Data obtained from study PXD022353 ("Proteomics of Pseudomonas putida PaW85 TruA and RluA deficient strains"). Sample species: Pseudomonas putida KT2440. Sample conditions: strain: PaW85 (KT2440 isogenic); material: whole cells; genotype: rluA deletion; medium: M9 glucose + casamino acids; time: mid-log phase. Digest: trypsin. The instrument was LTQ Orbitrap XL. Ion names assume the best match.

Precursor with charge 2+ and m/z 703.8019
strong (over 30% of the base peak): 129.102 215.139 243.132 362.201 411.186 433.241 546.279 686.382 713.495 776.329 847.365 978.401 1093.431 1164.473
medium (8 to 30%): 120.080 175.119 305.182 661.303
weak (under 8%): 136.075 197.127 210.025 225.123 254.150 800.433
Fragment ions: 175.119 y1; 215.139 a2; 225.123 b2-H2O; 243.132 b2; 411.186 b4-H2O; 546.279 y4; 661.303 y5; 776.329 y6; 847.365 y7; 978.401 y8; 1093.431 y9; 1164.473 y10
Suggested sequence: ELADMADDGWQR 99%
Modifications: none | Calculated mass: 1405.5932 Da | Mass error: -2.8 ppm | Share of listed intensity explained: 63% | Source protein: Putative glucose-6-phosphate 1-epimerase (PP_5332, Q88C51) | Position in protein: 254-265 | Precursor neutral mass: 1405.589 Da